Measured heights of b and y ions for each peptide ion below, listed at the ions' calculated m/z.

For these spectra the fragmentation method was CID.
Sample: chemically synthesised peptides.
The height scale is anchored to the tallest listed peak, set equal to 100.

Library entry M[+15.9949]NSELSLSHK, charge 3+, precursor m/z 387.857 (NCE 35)
147.113=14 = y1+
242.648=21 = y4++
262.086=21 = b2+
286.164=79 = y5++
342.706=86 = y6++
371.204=64 = y3+
407.227=14 = y7++
450.743=71 = y8++
478.160=36 = b4+
484.288=43 = y4+
507.764=100 = y9++
571.320=43 = y5+
591.244=21 = b5+

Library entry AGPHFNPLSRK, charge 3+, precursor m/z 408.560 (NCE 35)
129.066=3 = b2+
300.695=42 = y5++
303.214=3 = y2+
312.648=5 = b6++
357.716=2 = y6++
361.174=52 = b7++
363.178=5 = b4+
390.246=100 = y3+
417.716=3 = b8++
431.251=11 = y7++
461.233=2 = b9++
499.780=23 = y8++
503.330=13 = y4+
510.246=2 = b5+
539.283=14 = b10++
548.307=52 = y9++
576.817=14 = y10++
600.383=10 = y5+
624.289=41 = b6+
714.426=1 = y6+
721.342=1 = b7+

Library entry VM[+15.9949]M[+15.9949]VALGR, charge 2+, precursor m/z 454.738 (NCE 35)
175.119=3 = y1+
232.140=22 = y2+
247.111=25 = b2+
331.686=4 = y6++
345.224=18 = y3+
394.146=15 = b3+
405.204=52 = y7++
416.262=34 = y4+
493.215=12 = b4+
515.330=28 = y5+
564.252=9 = b5+
662.365=100 = y6+
677.336=12 = b6+
734.358=2 = b7+
809.401=3 = y7+

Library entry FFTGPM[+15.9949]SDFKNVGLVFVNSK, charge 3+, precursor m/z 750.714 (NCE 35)
295.144=7 = b2+
348.188=3 = y3+
396.192=5 = b3+
403.742=1 = y7++
447.256=7 = y4+
453.213=1 = b4+
538.809=2 = y10++
594.325=26 = y5+
602.856=4 = y11++
644.787=2 = b11++
676.390=9 = y12++
693.393=25 = y6+
694.321=33 = b12++
697.301=3 = b6+
722.832=5 = b13++
733.904=8 = y13++
777.420=4 = y14++
779.374=10 = b14++
806.477=10 = y7+
828.908=13 = b15++
863.499=52 = y8+
899.360=26 = b8+
902.442=4 = b16++
927.975=36 = y17++
951.977=3 = b17++
962.567=4 = y9+
978.498=100 = y18++
1046.429=3 = b9+
1052.033=2 = y19++
1052.514=6 = b19++
1076.610=3 = y10+
1174.524=2 = b10+

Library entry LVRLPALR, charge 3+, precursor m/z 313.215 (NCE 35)
175.119=1 = y1+
185.134=22 = b3++
213.160=11 = b2+
228.650=18 = y4++
241.676=8 = b4++
285.192=1 = y5++
288.203=10 = y2+
290.202=15 = b5++
325.721=6 = b6++
359.240=14 = y3+
363.243=87 = y6++
369.261=3 = b3+
382.263=1 = b7++
412.777=100 = y7++
456.293=10 = y4+
482.345=10 = b4+

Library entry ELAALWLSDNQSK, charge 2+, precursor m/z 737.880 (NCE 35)
234.145=3 = y2+
243.134=2 = b2+
314.171=4 = b3+
339.656=4 = y6++
362.203=2 = y3+
385.208=9 = b4+
476.246=10 = y4+
498.292=20 = b5+
545.780=2 = y9++
581.299=2 = y10++
591.273=28 = y5+
616.817=6 = y11++
678.305=86 = y6+
684.372=33 = b6+
791.389=79 = y7+
797.456=39 = b7+
884.488=13 = b8+
977.469=100 = y8+
999.515=6 = b9+
1090.553=26 = y9+
1113.557=3 = b10+
1161.590=12 = y10+
1232.627=7 = y11+
1241.616=8 = b11+
1328.648=5 = b12+

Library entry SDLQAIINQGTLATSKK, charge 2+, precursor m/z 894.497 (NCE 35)
316.150=4 = b3+
362.240=4 = y3+
444.209=3 = b4+
463.287=10 = y4+
467.272=2 = y9++
515.246=21 = b5+
524.293=1 = y10++
534.325=10 = y5+
580.835=1 = y11++
628.330=19 = b6+
637.377=5 = y12++
647.409=9 = y6+
672.896=12 = y13++
736.925=8 = y14++
741.414=14 = b7+
748.456=8 = y7+
793.467=56 = y15++
805.478=32 = y8+
821.444=7 = b16++
850.981=10 = y16++
855.457=7 = b8+
933.536=10 = y9+
983.516=9 = b9+
1040.537=3 = b10+
1047.579=79 = y10+
1141.585=3 = b11+
1160.663=100 = y11+
1254.669=4 = b12+
1273.747=42 = y12+
1325.706=4 = b13+
1344.785=32 = y13+
1426.754=1 = b14+
1472.843=2 = y14+
1513.786=1 = b15+
1641.881=3 = b16+

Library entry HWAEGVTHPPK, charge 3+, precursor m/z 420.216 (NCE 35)
147.113=11 = y1+
171.113=1 = y3++
239.642=7 = y4++
244.166=9 = y2+
290.166=11 = y5++
291.127=3 = b5++
324.146=26 = b2+
339.700=6 = y6++
340.661=19 = b6++
341.218=79 = y3+
368.211=19 = y7++
391.185=14 = b7++
395.183=10 = b3+
432.732=4 = y8++
459.714=49 = b8++
468.251=20 = y9++
478.277=10 = y4+
508.241=17 = b9++
524.225=26 = b4+
556.767=31 = b10++
561.291=100 = y10++
579.325=29 = y5+
581.247=93 = b5+
678.393=1 = y6+
680.315=11 = b6+
735.415=7 = y7+
781.363=16 = b7+
864.457=4 = y8+
918.422=1 = b8+

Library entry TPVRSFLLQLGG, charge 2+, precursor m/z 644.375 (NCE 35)
246.145=16 = y3+
298.176=2 = b3+
374.203=29 = y4+
401.235=1 = b7++
454.277=14 = b4+
457.777=12 = b8++
487.287=18 = y5+
495.790=1 = y9++
521.806=77 = b9++
541.309=11 = b5+
545.324=4 = y10++
578.348=100 = b10++
593.851=5 = y11++
600.372=9 = y6+
606.859=37 = b11++
688.378=17 = b6+
747.440=3 = y7+
801.462=56 = b7+
834.472=3 = y8+
914.546=97 = b8+
990.573=4 = y9+
1042.604=91 = b9+
1089.641=2 = y10+
1155.688=2 = b10+

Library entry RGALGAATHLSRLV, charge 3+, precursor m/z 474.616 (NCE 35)
214.130=3 = b2+
228.140=3 = b5++
231.170=3 = y2+
263.658=2 = b6++
285.167=2 = b3+
299.177=3 = b7++
349.701=7 = b8++
362.727=85 = y6++
387.271=18 = y3+
398.251=30 = b4+
413.251=19 = y7++
418.230=59 = b9++
448.769=8 = y8++
455.272=13 = b5+
484.288=2 = y9++
512.799=1 = y10++
518.288=5 = b11++
526.310=18 = b6+
569.341=6 = y11++
587.388=100 = y5+
596.339=5 = b12++
597.347=30 = b7+
604.859=2 = y12++
633.370=4 = y13++
652.881=9 = b13++
698.394=48 = b8+
724.446=27 = y6+
825.494=5 = y7+
835.453=4 = b9+